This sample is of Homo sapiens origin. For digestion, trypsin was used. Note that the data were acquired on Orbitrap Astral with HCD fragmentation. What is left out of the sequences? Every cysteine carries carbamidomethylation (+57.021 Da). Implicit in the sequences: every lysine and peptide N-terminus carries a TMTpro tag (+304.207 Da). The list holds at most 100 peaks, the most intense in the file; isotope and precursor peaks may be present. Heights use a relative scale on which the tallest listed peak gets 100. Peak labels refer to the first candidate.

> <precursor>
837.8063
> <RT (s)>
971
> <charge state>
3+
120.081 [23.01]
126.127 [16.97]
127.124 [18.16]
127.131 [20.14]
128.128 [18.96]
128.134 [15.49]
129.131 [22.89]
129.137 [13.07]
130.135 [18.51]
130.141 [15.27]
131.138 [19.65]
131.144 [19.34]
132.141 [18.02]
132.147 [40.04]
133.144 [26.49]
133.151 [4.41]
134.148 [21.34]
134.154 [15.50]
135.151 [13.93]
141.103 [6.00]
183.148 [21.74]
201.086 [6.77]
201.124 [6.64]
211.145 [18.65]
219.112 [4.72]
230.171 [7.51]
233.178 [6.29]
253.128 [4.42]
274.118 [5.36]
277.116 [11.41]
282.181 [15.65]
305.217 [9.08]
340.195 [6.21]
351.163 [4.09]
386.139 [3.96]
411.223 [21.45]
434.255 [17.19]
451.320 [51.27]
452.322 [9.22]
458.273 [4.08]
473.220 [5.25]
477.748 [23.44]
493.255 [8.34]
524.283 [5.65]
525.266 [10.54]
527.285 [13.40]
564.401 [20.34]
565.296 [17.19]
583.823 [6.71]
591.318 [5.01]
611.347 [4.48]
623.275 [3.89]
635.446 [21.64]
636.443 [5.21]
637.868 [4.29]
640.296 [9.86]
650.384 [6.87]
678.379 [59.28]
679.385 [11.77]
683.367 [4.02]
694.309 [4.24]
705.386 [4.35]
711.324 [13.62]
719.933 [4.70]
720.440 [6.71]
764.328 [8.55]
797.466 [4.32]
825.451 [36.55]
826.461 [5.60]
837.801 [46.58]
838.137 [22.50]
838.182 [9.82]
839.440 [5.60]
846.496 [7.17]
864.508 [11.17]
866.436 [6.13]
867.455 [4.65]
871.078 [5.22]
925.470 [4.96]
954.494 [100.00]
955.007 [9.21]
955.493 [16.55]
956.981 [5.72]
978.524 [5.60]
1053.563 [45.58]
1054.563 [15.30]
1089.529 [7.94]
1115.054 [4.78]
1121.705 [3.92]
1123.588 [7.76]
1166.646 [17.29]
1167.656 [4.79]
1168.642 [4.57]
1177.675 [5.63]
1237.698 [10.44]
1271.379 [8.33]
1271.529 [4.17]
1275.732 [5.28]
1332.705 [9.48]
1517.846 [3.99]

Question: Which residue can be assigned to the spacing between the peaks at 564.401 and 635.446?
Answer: The interval measures 71.045 and matches alanine (A), residue mass 71.037.

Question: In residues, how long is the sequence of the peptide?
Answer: Length: 17 residues.

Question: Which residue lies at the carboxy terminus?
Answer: Lysine, written K.

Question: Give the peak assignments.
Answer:
- y1, 451.320
- y2, 564.401
- y3, 635.446
- y5, 864.508
- y8, 1177.675
- y9^2, 637.868
- b1, 434.255
- b2, 565.296
- b3, 678.379
- b4, 825.451
- b5, 954.494
- b6, 1053.563
- b7, 1166.646
- b8, 1237.698
- y5-H2O, 846.496
- y7-NH3^2, 524.283
- a3, 650.384
- parent^3, 837.801
- internal PL-CO, 183.148
- internal AE, 201.086
- internal PL, 211.145
- internal FE, 277.116
- internal LAP, 282.181
- internal PLAE, 411.223
- internal PLAEN, 525.266
- internal PLAEND, 640.296
- immonium F, 120.081
- intact tag, 305.217
- reporter, 126.127
- reporter, 127.124
- reporter, 127.131
- reporter, 128.128
- reporter, 128.134
- reporter, 129.131
- reporter, 129.137
- reporter, 130.135
- reporter, 130.141
- reporter, 131.138
- reporter, 131.144
- reporter, 132.141
- reporter, 132.147
- reporter, 133.144
- reporter, 133.151
- reporter, 134.148
- reporter, 134.154
- reporter, 135.151
- y1+i, 452.322
- b3+i, 679.385
- b4+i, 826.461
- parent^3+i, 838.137
- b5+i, 955.493
- b6+i, 1054.563
- b7+i, 1167.656

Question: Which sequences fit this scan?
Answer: EMIFEVLAPLAENDAIK
Certainty: 0.99

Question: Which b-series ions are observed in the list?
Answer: b1, b2, b3, b4, b5, b6, b7 and b8.

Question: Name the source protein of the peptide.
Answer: Rap1 GTPase-GDP dissociation stimulator 1 (RAP1GDS1, P52306), residues 242 to 258.

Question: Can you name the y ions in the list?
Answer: y1, y2, y3, y5, y8 and y9.